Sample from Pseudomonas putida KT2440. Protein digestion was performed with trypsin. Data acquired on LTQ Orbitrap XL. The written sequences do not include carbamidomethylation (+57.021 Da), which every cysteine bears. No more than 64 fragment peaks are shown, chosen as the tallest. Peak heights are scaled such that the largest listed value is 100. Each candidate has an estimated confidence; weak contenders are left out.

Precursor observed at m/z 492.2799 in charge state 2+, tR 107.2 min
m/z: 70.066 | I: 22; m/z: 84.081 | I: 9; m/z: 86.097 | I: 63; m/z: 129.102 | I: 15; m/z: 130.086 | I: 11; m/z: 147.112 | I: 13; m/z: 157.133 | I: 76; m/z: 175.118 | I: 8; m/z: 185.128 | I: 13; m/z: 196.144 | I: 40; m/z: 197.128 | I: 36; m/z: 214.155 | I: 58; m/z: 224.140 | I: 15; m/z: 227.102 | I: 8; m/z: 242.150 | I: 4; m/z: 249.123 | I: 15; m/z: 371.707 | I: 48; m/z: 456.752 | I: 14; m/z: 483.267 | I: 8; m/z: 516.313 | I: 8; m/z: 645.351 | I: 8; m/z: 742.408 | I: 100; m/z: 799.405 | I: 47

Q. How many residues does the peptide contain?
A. Number of residues: 8.

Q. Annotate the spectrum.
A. {"175.118": "y1 +R", "516.313": "y4 +LVE", "645.351": "y5 +E", "742.408": "y6 +P", "371.707": "y6(2+)", "242.150": "b2 +QL", "224.140": "b2-H2O", "214.155": "a2", "227.102": "int PE", "70.066": "immonium P", "86.097": "immonium L/I"}

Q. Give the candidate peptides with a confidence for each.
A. QLPELVER
Match confidence: 95%

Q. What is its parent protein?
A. DNA gyrase subunit B (gyrB, P13364), residues 519 to 526.

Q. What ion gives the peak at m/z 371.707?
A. You are looking at y6(2+) at m/z 371.707, which corresponds to the last 6 residues (PELVER), charge 2+.

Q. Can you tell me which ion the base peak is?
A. m/z 742.408 is assigned as y6, that is, the last 6 residues (PELVER), charge 1+.